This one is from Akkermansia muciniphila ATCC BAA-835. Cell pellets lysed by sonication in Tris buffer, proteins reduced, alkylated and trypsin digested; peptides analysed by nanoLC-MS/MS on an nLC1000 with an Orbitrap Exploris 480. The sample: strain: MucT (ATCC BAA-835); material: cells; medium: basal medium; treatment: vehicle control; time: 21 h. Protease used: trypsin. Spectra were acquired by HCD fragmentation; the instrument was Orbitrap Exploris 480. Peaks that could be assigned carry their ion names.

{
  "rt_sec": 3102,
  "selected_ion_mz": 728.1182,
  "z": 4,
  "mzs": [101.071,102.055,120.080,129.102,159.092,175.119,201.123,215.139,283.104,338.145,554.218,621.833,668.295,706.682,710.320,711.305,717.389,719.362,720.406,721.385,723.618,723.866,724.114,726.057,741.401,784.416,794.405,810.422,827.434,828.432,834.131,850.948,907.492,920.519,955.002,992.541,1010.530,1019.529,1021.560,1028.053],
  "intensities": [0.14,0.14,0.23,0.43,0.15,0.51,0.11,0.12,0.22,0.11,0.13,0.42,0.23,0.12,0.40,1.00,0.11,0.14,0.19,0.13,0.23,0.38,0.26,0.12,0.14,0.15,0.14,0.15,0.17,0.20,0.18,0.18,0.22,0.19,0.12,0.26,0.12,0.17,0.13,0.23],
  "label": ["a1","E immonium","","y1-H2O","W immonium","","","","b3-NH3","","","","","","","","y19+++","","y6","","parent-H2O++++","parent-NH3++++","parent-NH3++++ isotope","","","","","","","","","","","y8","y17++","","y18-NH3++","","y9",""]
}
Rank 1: QGNMEEALQDMEKALSLTSISKAWTK, about even
Measured neutral mass: 2908.444 Da